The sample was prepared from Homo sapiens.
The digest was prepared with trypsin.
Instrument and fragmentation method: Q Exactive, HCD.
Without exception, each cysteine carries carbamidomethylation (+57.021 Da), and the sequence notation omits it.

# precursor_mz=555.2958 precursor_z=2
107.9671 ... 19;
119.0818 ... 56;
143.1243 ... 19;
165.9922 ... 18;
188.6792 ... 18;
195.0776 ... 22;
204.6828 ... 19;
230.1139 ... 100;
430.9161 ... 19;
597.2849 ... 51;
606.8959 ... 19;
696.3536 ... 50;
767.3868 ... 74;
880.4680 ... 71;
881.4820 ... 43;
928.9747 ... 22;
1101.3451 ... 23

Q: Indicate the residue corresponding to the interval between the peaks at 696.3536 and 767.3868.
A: Delta = 71.0332; match: alanine (A) (residue mass 71.0371).

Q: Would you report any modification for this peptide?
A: Yes, this peptide carries a heavy SILAC label on R9.

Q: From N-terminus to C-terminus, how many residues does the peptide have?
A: The peptide is 9 residues long.

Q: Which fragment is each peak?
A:
b2	230.1139
y4	597.2849
y5	696.3536
y6	767.3868
y7	880.4680

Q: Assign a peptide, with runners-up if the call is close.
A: TQLAVCQQR(+6.02) (99%)

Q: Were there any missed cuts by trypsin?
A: None.

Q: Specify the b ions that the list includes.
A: b2.

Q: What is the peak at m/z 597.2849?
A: The ion y4 accounts for m/z 597.2849: the last 4 residues (CQQR), charge 1+.

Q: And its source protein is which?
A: Peptidyl-prolyl cis-trans isomerase FKBP4 (FKBP4, Q02790), residues 391 to 399.